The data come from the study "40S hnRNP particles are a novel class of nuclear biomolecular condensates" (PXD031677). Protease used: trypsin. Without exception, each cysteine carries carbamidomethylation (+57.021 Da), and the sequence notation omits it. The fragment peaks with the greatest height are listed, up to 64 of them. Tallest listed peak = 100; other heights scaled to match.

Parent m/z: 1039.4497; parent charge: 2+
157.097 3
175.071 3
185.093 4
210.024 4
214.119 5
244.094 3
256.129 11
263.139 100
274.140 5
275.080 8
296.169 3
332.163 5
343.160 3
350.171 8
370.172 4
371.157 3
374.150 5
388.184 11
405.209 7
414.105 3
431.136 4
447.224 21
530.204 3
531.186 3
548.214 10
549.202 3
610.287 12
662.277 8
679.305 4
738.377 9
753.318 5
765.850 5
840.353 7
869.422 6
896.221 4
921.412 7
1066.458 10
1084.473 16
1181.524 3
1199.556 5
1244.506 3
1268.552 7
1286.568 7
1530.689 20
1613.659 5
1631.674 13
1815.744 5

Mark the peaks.
263.139 = y2, 350.171 = y3, 447.224 = y4, 610.287 = y5, 738.377 = y6, 869.422 = y7, 1286.568 = y11, 1530.689 = y13, 765.850 = y13^2+, 175.071 = b2, 274.140 = b3, 388.184 = b4, 548.214 = b5, 1631.674 = b14, 1815.744 = b16, 332.163 = y3-H2O, 1181.524 = y10-H2O, 1268.552 = y11-H2O, 256.129 = b3-H2O, 370.172 = b4-H2O, 371.157 = b4-NH3, 530.204 = b5-H2O, 531.186 = b5-NH3, 1613.659 = b14-H2O, 157.097 = int(PS-CO), 185.093 = int(PS), 214.119 = int(VN), 244.094 = int(QD), 275.080 = int(NC), 374.150 = int(VNC), 662.277 = int(PFSSQD)

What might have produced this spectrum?
1. SSVNCPFSSQDMKYPSPF [99%]